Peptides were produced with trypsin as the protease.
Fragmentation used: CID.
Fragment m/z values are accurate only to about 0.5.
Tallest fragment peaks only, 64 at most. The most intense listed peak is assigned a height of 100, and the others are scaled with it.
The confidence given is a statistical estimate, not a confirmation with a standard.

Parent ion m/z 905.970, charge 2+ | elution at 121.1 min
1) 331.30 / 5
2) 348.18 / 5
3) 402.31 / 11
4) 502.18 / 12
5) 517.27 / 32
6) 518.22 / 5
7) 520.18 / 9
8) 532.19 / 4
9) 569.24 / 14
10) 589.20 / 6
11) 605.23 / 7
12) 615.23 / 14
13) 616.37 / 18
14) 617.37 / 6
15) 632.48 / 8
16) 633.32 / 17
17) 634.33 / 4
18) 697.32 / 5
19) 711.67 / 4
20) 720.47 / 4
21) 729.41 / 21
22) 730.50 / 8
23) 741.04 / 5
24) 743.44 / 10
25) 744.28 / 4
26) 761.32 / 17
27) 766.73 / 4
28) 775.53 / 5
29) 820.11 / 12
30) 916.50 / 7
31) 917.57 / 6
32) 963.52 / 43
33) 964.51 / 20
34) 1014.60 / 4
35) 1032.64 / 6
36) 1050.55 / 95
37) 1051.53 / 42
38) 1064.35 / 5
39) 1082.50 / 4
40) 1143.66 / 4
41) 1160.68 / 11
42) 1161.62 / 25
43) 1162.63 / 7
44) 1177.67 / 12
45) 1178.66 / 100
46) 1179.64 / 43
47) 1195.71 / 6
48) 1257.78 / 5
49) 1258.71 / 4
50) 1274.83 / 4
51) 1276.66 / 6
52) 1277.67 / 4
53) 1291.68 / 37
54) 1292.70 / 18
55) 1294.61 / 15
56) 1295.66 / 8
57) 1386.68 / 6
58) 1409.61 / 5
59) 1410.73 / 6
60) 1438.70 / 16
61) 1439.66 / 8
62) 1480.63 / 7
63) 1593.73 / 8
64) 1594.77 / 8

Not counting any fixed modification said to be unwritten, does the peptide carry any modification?
Yes, it carries oxidation on M5.

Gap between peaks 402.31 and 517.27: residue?
Delta = 114.96; match: aspartate (D) (residue mass 115.03).

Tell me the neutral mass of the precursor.
Evaluating 2 × (m/z − 1.00728) gives 1809.925 Da.

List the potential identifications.
TAAEM(ox)IQSSFLVDAIAK
Est. probability: 95%

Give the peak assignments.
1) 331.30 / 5 [y3]
2) 348.18 / 5 [?]
3) 402.31 / 11 [y4]
4) 502.18 / 12 [b5-H2O]
5) 517.27 / 32 [y5]
6) 518.22 / 5 [y5 isotope]
7) 520.18 / 9 [b5]
8) 532.19 / 4 [?]
9) 569.24 / 14 [?]
10) 589.20 / 6 [?]
11) 605.23 / 7 [a6]
12) 615.23 / 14 [b6-H2O]
13) 616.37 / 18 [y6]
14) 617.37 / 6 [y6 isotope]
15) 632.48 / 8 [?]
16) 633.32 / 17 [b6]
17) 634.33 / 4 [b6 isotope]
18) 697.32 / 5 [?]
19) 711.67 / 4 [?]
20) 720.47 / 4 [?]
21) 729.41 / 21 [y7]
22) 730.50 / 8 [y7 isotope]
23) 741.04 / 5 [?]
24) 743.44 / 10 [b7-H2O]
25) 744.28 / 4 [?]
26) 761.32 / 17 [b7]
27) 766.73 / 4 [?]
28) 775.53 / 5 [?]
29) 820.11 / 12 [y15(2+)]
30) 916.50 / 7 [?]
31) 917.57 / 6 [?]
32) 963.52 / 43 [y9]
33) 964.51 / 20 [y9 isotope]
34) 1014.60 / 4 [?]
35) 1032.64 / 6 [y10-H2O]
36) 1050.55 / 95 [y10]
37) 1051.53 / 42 [y10 isotope]
38) 1064.35 / 5 [?]
39) 1082.50 / 4 [b10]
40) 1143.66 / 4 [?]
41) 1160.68 / 11 [y11-H2O]
42) 1161.62 / 25 [y11-NH3]
43) 1162.63 / 7 [y11-NH3 isotope]
44) 1177.67 / 12 [b11-H2O]
45) 1178.66 / 100 [y11]
46) 1179.64 / 43 [y11 isotope]
47) 1195.71 / 6 [?]
48) 1257.78 / 5 [?]
49) 1258.71 / 4 [?]
50) 1274.83 / 4 [?]
51) 1276.66 / 6 [b12-H2O]
52) 1277.67 / 4 [?]
53) 1291.68 / 37 [y12]
54) 1292.70 / 18 [y12 isotope]
55) 1294.61 / 15 [b12]
56) 1295.66 / 8 [b12 isotope]
57) 1386.68 / 6 [?]
58) 1409.61 / 5 [b13]
59) 1410.73 / 6 [b13 isotope]
60) 1438.70 / 16 [y13]
61) 1439.66 / 8 [y13 isotope]
62) 1480.63 / 7 [b14]
63) 1593.73 / 8 [b15]
64) 1594.77 / 8 [b15 isotope]